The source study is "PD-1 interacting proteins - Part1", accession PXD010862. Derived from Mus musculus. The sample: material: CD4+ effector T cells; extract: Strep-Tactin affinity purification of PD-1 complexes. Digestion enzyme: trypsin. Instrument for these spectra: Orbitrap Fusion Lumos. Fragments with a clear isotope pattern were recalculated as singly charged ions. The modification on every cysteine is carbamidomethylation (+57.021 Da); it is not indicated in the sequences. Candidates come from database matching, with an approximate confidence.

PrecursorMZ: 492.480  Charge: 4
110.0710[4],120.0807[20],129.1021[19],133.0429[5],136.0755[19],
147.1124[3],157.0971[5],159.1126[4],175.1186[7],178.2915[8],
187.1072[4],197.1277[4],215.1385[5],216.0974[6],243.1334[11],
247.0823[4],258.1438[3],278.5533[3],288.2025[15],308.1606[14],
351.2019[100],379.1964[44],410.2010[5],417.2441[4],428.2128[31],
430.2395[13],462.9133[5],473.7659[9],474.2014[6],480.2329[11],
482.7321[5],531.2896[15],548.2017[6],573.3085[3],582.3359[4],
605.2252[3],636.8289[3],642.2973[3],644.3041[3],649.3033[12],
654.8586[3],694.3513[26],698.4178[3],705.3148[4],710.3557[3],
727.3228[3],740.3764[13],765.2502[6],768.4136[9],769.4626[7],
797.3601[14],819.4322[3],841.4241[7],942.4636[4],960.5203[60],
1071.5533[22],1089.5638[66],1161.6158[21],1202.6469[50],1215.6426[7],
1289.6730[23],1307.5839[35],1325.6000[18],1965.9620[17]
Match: M(ox)EDGVGCLETAEEAKRR (fairly high, 90%)
Calculated mass: 1965.8884 Da; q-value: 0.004; Species: Mus musculus; Precursor neutral mass: 1965.891 Da; Order not shown by the fragments: M1-V5, A11-R16
Assignments: 133.04 is imm. C(cam), 175.12 is y1, 430.24 is y7(2+), 548.20 is b5, 605.23 is b6, 710.36 is y12(2+), 765.25 is b7, 960.52 is y8, 1071.55 is y9-H2O, 1089.56 is y9, 1202.65 is y10